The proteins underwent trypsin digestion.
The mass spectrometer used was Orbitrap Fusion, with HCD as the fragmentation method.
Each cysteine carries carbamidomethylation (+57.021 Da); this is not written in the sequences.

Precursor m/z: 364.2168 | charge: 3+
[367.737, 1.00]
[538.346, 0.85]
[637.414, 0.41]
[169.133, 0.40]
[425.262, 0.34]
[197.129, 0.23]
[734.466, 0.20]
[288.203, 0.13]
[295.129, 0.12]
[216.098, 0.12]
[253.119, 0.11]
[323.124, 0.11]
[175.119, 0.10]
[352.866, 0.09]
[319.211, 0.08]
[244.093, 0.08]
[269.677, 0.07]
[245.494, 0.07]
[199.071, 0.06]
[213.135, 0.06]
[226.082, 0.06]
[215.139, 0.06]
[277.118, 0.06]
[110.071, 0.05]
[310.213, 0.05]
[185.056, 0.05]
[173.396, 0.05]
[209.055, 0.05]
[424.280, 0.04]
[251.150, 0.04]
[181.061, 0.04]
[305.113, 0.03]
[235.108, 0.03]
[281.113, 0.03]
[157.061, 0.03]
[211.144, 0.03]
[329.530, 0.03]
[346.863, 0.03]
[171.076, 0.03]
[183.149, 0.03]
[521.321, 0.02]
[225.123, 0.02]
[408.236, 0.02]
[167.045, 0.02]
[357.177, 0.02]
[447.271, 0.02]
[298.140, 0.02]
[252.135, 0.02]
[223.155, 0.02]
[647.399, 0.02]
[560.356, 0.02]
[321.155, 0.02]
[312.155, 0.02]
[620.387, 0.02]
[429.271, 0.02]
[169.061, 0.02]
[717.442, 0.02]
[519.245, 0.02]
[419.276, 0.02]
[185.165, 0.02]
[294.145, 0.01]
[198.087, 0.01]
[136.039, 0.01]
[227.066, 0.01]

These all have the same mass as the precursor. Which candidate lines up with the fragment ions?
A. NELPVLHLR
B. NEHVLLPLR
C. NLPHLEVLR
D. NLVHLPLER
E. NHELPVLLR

Answer: A

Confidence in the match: 99%
Peak annotations:
175.12,y1
288.20,y2
425.26,y3
213.14,y3²⁺
538.35,y4
269.68,y4²⁺
637.41,y5
319.21,y5²⁺
734.47,y6
367.74,y6²⁺
245.49,y6³⁺
424.28,y7²⁺
244.09,b2
357.18,b3
408.24,y3-NH3
521.32,y4-NH3
620.39,y5-NH3
717.44,y6-NH3
226.08,b2-H2O
227.07,b2-NH3
216.10,a2
169.13,int. PV-CO
183.15,int. LP-CO
197.13,int. PV
211.14,int. LP
223.16,int. LH-CO
251.15,int. LH
310.21,int. LPV
447.27,int. PVLH
560.36,int. PVLHL
110.07,imm H